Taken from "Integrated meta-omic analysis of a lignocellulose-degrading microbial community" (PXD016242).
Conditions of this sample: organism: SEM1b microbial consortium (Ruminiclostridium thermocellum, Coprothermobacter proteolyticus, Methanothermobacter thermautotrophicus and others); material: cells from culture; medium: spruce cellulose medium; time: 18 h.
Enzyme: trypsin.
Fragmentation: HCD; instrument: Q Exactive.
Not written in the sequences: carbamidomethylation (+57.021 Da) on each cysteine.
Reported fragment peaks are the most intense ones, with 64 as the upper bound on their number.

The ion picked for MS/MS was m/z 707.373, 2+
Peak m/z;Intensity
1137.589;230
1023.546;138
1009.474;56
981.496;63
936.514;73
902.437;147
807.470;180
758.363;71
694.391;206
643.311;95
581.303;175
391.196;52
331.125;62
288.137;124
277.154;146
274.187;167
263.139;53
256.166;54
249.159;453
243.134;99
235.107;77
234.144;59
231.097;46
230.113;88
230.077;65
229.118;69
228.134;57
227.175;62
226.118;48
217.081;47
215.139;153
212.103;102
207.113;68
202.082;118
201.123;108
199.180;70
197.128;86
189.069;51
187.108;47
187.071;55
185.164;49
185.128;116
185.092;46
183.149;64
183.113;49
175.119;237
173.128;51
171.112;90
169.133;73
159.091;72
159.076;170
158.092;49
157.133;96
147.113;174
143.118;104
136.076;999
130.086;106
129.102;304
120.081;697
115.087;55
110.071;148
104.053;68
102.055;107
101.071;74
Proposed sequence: YLNSELLSAFTR (99%)
PTMs: none
Chemical formula: C64H100N16O20
Calculated mass: 1412.7300 Da
Intensity explained: 59%
Cleavages seen: 7 of 11
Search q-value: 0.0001
Protein match: Flavin oxidoreductase/NADH oxidase (Cst_c00410, L7VNF9)
Position in protein: 209-220
Protein's organism: Thermoclostridium stercorarium
Neutral mass: 1412.731 Da
What each peak is:
ion	m/z
immonium Y	136.08
immonium F	120.08
a_2	249.16
y_1	175.12
y_10	1137.59
y_6	694.39
y_7	807.47
y_5	581.30
int(SA)	159.08
int(EL-CO)	215.14
b_2	277.15
y_9	1023.55
int(NS)	202.08
int(LS)	201.12
immonium E	102.06
int(EL)	243.13
y_8	936.51
int(LL-CO)	199.18
int(LL)	227.18
int(NSE)	331.13
int(LN)	228.13
b_3	391.20
int(LS-CO)	173.13
y_1-NH3	158.09
int(LS-H2O)	183.11
int(SE)	217.08